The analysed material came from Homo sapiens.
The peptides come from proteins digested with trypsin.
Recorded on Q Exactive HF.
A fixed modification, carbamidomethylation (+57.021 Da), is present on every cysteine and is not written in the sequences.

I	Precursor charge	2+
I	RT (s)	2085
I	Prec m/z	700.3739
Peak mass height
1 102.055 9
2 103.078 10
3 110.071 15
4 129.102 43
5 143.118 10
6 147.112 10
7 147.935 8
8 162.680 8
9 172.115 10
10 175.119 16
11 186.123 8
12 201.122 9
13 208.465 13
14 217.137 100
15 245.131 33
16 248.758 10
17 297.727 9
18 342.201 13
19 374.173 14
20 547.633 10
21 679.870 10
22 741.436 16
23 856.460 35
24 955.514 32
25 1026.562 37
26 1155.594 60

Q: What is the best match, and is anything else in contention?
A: MIEAVDNNLRPK, 99%

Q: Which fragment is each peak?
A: a2 217.14, y10 1155.59, y1-H2O 129.10, y9 1026.56, y7 856.46, b2 245.13, y6 741.44, b3 374.17, y1 147.11, immonium E 102.06

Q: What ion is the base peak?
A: The ion a2 gives the peak at m/z 217.137; it corresponds to the first 2 residues (MI), charge 1+, minus CO.